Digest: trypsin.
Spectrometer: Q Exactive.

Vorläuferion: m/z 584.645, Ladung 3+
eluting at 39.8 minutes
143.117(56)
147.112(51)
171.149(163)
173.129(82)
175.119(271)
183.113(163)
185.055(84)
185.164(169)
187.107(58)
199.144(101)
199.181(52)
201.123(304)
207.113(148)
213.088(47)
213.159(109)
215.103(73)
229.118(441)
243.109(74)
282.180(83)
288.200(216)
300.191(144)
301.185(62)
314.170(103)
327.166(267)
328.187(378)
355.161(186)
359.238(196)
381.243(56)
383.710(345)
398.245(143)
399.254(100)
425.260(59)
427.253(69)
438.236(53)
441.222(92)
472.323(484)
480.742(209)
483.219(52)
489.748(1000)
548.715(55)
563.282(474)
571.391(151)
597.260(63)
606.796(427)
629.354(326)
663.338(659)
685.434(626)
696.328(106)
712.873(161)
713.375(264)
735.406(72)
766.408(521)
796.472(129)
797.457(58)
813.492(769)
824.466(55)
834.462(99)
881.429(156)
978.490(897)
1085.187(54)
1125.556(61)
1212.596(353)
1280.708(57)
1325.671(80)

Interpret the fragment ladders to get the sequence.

With m/z 584.645 and charge 3+, the precursor has a neutral mass of 1750.913 Da.

Here is the y series, read from the C-terminus and starting from water plus a proton (19.018):
y1 175.119: +156.101 = R
y2 288.200: +113.081 = L/I
y3 425.260: +137.060 = H
y5 629.354: +204.094 = a gap that may be F + G (this step gives no order)
y6 766.408: +137.054 = H
y7 881.429: +115.021 = D
y8 978.490: +97.061 = P
y9 1125.556: +147.066 = F
y10 1212.596: +87.040 = S
y11 1325.671: +113.075 = L/I
Interval from the last y ion to the full peptide (MH+): 426.25 = a gap that this step does not resolve

b ladder, read from the N-terminal end, beginning with a proton (1.007):
b2 229.118: +228.111 = a gap that may be D + L/I, or E + V, or M + P (this step gives no order)
b3 328.187: +99.069 = V
b4 427.253: +99.066 = V

Combined: <gap 228.111>VVLSFPDH<gap 204.094>HLR. These steps give only the mass of each gap. L = Leu or Ile.

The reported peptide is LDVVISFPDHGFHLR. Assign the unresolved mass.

Gap 228.111 -> LD (228.111)
Gap 204.094 -> GF (204.090)
The peptide's calculated mass is 1750.915 Da.

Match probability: 99%
Ions assigned:
171.149 → internal-VV-CO
175.119 → y1
185.164 → internal-VI-CO
187.107 → internal-DV-CO
199.144 → internal-VV
201.123 → a2
213.088 → internal-PD
213.159 → internal-VI
215.103 → internal-DV
229.118 → b2
288.200 → y2
300.191 → a3
314.170 → internal-DVV
328.187 → b3
383.710 → y6^2
425.260 → y3
427.253 → b4
441.222 → y7^2
480.742 → y8-H2O^2
489.748 → y8^2
563.282 → y9^2
606.796 → y10^2
629.354 → y5
663.338 → y11^2
712.873 → y12^2
713.375 → y12^2 isotope
766.408 → y6
881.429 → y7
978.490 → y8
1125.556 → y9
1212.596 → y10
1325.671 → y11